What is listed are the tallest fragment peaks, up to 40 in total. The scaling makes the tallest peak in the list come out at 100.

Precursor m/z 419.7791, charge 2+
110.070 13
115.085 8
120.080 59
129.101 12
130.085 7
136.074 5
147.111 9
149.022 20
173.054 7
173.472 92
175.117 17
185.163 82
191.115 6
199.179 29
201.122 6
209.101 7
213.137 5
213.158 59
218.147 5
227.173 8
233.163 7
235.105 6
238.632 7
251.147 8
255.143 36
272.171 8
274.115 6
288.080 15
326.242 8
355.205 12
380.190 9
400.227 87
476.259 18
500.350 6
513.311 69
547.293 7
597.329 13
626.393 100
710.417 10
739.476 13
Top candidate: VLLIGAPR (prob. 99%)
Modified residues: none; Monoisotopic mass: 837.5436 Da; From protein: Integrin alpha-6 (H4Q32_020983, A0ABQ8M228); Protein positions: 58-65; Species: Labeo rohita; Order not shown by the fragments: G5-A6
Peaks accounted for:
175.117: y1+
185.163: a2+
199.179: int LL-CO
213.158: b2+
227.173: int LL
255.143: y2-NH3+
272.171: y2+
326.242: b3+
400.227: y4+
513.311: y5+
626.393: y6+
739.476: y7+

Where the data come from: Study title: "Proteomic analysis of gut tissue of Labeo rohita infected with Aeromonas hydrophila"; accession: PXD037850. The sample is from Labeo rohita. Sample conditions: material: intestine tissue; treatment: vehicle (PBS injection); time: 48 hours post infection. The proteins underwent trypsin digestion. Fragmentation by HCD; spectra measured on Orbitrap Fusion.